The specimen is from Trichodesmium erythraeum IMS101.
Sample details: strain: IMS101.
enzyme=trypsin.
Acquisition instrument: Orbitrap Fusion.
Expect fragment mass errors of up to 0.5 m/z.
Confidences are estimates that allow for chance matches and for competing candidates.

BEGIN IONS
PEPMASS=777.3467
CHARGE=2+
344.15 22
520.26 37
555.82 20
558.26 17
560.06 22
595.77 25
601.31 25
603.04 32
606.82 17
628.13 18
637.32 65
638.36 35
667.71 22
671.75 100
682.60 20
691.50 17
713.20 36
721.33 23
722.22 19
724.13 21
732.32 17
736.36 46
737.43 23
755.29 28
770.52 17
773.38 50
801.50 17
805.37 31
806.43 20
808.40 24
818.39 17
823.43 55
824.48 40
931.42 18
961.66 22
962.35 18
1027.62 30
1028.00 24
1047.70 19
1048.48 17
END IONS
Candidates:
- VEDYSHSVPYSDR (prob. 90%)
Chemical formula: C67H96N18O25; Matched intensity: 25%; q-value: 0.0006; Protein match: Valine--tRNA ligase (valS, Q10YZ0); Location: 339-351; Observed mass: 1552.679 Da
Peak identities: 637.32 = y5, 736.36 = y6, 823.43 = y7, 1047.70 = y9, 344.15 = b3, 818.39 = b7, 638.36 = y5 iso1, 737.43 = y6 iso1